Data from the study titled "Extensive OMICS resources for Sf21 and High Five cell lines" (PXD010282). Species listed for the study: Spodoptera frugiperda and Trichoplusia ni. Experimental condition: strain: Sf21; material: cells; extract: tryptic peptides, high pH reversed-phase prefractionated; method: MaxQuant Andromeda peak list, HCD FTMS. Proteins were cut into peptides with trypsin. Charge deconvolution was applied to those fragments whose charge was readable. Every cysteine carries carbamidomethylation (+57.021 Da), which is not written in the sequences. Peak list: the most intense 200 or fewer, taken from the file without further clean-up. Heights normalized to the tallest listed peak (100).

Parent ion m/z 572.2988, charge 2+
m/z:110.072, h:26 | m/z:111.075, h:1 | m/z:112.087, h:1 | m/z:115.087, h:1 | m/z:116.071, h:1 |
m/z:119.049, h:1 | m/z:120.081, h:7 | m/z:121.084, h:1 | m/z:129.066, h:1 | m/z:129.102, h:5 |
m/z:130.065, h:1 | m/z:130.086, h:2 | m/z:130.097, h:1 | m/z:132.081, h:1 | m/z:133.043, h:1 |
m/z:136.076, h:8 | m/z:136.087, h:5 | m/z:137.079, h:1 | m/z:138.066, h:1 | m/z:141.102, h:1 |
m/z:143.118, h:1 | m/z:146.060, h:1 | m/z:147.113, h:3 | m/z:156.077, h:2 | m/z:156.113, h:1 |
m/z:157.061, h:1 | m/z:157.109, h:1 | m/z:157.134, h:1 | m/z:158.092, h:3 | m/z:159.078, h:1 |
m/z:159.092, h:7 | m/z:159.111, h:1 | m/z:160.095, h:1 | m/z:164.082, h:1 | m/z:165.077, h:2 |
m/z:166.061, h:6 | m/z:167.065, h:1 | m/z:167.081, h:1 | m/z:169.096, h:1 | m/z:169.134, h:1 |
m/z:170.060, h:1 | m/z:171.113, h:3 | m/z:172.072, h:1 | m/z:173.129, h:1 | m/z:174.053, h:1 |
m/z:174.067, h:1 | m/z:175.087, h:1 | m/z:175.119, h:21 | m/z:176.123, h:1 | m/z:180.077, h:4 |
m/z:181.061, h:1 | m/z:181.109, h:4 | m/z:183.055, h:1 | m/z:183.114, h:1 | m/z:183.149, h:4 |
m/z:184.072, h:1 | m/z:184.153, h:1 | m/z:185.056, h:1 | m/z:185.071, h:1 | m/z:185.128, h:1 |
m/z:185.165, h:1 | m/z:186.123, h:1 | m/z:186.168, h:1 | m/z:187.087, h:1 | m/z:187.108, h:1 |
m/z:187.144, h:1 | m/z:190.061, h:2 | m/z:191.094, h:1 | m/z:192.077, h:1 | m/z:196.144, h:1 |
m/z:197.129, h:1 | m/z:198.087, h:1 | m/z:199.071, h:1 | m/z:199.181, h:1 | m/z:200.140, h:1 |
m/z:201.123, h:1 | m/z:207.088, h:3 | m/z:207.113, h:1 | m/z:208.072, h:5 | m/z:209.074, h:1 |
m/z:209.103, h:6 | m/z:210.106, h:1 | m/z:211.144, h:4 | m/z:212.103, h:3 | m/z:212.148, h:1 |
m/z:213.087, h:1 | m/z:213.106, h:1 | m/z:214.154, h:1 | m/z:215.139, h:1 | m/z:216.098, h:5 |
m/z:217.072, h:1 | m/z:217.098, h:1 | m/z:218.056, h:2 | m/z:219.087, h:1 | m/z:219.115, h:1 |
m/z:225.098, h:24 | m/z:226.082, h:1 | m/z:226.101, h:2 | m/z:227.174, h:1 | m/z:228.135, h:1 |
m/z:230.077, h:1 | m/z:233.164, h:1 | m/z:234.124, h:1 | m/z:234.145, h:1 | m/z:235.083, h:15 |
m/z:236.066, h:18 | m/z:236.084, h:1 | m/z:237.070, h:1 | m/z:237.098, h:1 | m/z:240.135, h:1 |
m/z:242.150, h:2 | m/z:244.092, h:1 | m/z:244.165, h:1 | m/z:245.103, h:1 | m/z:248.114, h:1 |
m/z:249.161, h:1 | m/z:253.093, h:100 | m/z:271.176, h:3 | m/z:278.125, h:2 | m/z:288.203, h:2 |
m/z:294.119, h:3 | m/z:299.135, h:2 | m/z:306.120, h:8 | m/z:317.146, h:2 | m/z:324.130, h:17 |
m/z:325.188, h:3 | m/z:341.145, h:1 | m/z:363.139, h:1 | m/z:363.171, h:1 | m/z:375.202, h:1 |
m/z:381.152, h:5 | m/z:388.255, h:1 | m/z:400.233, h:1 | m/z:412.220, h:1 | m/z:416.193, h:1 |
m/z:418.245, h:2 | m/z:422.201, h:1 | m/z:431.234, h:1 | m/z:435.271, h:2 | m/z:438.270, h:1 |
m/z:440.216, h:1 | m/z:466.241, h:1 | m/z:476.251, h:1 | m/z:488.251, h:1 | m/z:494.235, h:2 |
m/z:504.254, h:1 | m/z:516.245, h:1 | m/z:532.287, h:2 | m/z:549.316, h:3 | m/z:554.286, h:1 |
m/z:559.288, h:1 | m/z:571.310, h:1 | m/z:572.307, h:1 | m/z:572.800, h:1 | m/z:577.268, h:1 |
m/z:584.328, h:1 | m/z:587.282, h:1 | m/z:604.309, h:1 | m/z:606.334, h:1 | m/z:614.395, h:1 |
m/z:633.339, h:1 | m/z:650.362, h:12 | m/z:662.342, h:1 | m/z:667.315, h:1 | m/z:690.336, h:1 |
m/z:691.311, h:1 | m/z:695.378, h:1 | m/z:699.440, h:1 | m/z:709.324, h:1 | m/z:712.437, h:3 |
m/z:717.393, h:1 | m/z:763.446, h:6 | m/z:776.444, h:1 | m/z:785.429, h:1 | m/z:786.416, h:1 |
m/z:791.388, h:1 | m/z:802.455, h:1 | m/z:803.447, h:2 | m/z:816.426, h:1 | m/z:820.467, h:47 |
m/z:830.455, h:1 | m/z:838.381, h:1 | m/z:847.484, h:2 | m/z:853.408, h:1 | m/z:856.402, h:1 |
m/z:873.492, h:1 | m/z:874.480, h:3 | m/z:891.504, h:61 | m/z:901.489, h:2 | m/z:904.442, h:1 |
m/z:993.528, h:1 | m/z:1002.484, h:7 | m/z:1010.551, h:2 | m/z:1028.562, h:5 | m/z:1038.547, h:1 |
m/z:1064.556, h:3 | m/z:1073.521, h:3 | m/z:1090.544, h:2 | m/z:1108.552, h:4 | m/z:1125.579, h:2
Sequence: DHAGLTNFLR
Match confidence: secure, 99%
Chemical formula: C50H78N16O15 | Mass error: -0.2 ppm | Matched intensity: 68% | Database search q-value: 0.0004 | Taxon: Spodoptera frugiperda | Measured neutral mass: 1142.583 Da | Residues the ladder does not order: none
Matched peaks:
* 253.09 = b2
* 891.50 = y8
* 820.47 = y7
* 110.07 = immonium H
* 225.10 = a2
* 175.12 = y1
* 324.13 = b3
* 235.08 = b2-18
* 650.36 = y5
* 306.12 = b3-18
* 120.08 = immonium F
* 763.45 = y6
* 209.10 = int. HA
* 381.15 = b4
* 1028.56 = y9
* 216.10 = int. TN
* 181.11 = int. HA-28
* 549.32 = y4
* 171.11 = int. GL
* 158.09 = y1-17
* 271.18 = y2-17
* 874.48 = y8-17
* 803.45 = y7-17
* 418.25 = y3-17
* 288.20 = y2
* 242.15 = int. AGL
* 532.29 = y4-17
* 226.10 = a2 M+1
* 435.27 = y3
* 1010.55 = y9-18
* 494.24 = b5
* 197.13 = int. LT-18
* 363.14 = b4-18
* 112.09 = immonium R-17
* 466.24 = a5
* 873.49 = y8-18
* 143.12 = int. GL-28
* 236.08 = b2-18 M+1
* 111.08 = immonium H M+1
* 802.46 = y7-18
* 476.25 = int. LTNF
* 187.14 = int. LT-28
* 176.12 = y1 M+1
* 709.32 = b7
* 157.11 = y1-18
* 215.14 = int. LT
* 633.34 = y5-17
* 129.07 = int. AG
* 375.20 = int. NFL
* 198.09 = int. TN-18
* 577.27 = b6-18
* 691.31 = b7-18
* 121.08 = immonium F M+1
* 210.11 = int. HA M+1
* 856.40 = b8
* 838.38 = b8-18